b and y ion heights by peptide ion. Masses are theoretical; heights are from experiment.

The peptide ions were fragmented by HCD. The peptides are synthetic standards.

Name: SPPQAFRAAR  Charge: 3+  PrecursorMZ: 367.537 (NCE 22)
185.092 7 b2
410.233 3 y7 2+
458.759 100 y8 2+
507.286 3 y9 2+

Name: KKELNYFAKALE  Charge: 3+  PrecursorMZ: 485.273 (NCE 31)
129.102 41 b2 2+
148.060 47 y1
257.197 4 b2
261.145 10 y2
307.187 2 b5 2+
332.182 4 y3
339.695 10 y6 2+
386.240 3 b3
388.719 6 b6 2+
421.226 4 y7 2+
460.277 21 y4
462.253 3 b7 2+
497.771 1 b8 2+
499.324 10 b4
531.314 100 y5
561.819 5 b9 2+
597.338 19 b10 2+
613.367 13 b5
653.880 7 b11 2+
663.359 4 y11 2+
678.382 43 y6
776.430 12 b6
841.445 6 y7
923.499 2 b7
994.536 3 b8

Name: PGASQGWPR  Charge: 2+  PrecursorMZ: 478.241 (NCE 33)
155.081 43 b2
175.119 35 y1
226.119 24 b3
272.172 23 y2
313.151 6 b4
441.209 4 b5
458.251 5 y3
498.231 1 b6
515.273 34 y4
643.331 18 y5
730.363 40 y6
801.400 33 y7
858.422 100 y8

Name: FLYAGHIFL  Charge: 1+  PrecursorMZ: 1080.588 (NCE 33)
261.160 17 b2
279.170 2 y2
424.223 10 b3
495.260 4 b4
529.313 6 y4
552.282 5 b5
586.335 5 y5
657.372 3 y6
689.341 100 b6
802.425 36 b7
820.435 2 y7
949.493 7 b8

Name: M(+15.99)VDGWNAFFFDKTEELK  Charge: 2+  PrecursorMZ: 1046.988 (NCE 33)
147.113 47 y1
247.111 79 b2
260.197 63 y2
362.138 70 b3
389.239 24 y3
419.159 54 b4
518.282 31 y4
605.239 27 b5
619.330 61 y5
687.851 9 y11 2+
719.282 13 b6
744.872 11 y12 2+
747.425 95 y6
790.319 31 b7
837.912 10 y13 2+
862.452 62 y7
866.422 29 y14 2+
923.936 18 y15 2+
937.387 8 b8
973.470 3 y16 2+
1009.520 77 y8
1084.456 3 b9
1156.589 100 y9
1303.657 90 y10
1374.694 58 y11
1488.737 61 y12
1674.816 4 y13
1731.838 3 y14
1846.865 9 y15

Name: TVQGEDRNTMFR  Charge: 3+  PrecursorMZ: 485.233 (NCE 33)
175.119 19 y1
201.123 13 b2
322.187 6 y2
412.713 14 y6 2+
470.227 16 y7 2+
534.748 2 y8 2+
554.276 4 y4
563.259 45 y9 2+
627.288 100 y10 2+
668.318 6 y5
676.822 8 y11 2+

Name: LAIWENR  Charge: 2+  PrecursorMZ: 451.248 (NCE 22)
185.128 46 b2
289.162 7 y2
298.213 13 b3
302.646 2 y4 2+
359.188 69 y5 2+
394.706 2 y6 2+
418.204 26 y3
484.292 3 b4
604.284 100 y4
717.368 81 y5
788.405 30 y6

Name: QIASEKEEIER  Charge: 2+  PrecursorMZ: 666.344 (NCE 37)
175.119 39 y1
242.150 15 b2
304.162 9 y2
313.187 7 b3
393.703 3 b7 2+
400.219 2 b4
402.217 10 y6 2+
417.246 18 y3
466.738 2 y7 2+
510.254 12 y8 2+
529.262 2 b5
545.772 15 y9 2+
546.288 33 y4
602.314 4 y10 2+
675.331 46 y5
786.399 4 b7
803.426 45 y6
915.442 4 b8
932.468 21 y7
1019.500 46 y8
1090.537 100 y9
1203.622 4 y10